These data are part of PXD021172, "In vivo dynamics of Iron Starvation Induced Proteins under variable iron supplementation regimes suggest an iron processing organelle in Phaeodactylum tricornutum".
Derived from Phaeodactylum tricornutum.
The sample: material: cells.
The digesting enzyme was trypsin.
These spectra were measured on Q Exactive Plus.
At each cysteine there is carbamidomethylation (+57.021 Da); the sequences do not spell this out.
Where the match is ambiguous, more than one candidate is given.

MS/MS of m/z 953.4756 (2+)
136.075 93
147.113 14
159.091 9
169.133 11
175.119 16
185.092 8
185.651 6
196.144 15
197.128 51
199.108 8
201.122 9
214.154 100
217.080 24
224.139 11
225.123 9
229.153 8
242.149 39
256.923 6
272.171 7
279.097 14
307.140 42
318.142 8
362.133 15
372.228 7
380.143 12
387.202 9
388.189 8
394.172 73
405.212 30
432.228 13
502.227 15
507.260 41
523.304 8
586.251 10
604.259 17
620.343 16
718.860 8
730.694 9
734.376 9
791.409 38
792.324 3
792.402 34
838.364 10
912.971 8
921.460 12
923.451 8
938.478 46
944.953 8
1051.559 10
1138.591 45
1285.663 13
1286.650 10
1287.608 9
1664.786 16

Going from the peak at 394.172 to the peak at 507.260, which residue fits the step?
The separation is 113.088, consistent with leucine or isoleucine (L/I) at residue mass 113.084.

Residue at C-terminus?
K, that is, lysine.

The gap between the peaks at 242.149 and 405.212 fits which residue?
Taking the difference yields 163.063, in agreement with tyrosine (Y), residue mass 163.063.

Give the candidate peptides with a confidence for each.
QLYDTFSLFGNILSCK, confident

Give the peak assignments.
147.113 [y1], 307.140 [y2], 394.172 [y3], 507.260 [y4], 620.343 [y5], 734.376 [y6], 791.409 [y7], 938.478 [y8], 1051.559 [y9], 1138.591 [y10], 1285.663 [y11], 1664.786 [y14], 242.149 [b2], 405.212 [b3], 921.460 [y8-NH3], 224.139 [b2-H2O], 225.123 [b2-NH3], 387.202 [b3-H2O], 388.189 [b3-NH3], 502.227 [b4-H2O], 604.259 [b5-NH3], 838.364 [b7-NH3], 214.154 [a2], 944.953 [prec-NH3++], 201.122 [internal-SL], 217.080 [internal-DT], 279.097 [internal-YD], 362.133 [internal-YDT-H2O], 380.143 [internal-YDT], 136.075 [immonium Y]

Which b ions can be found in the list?
b2 and b3.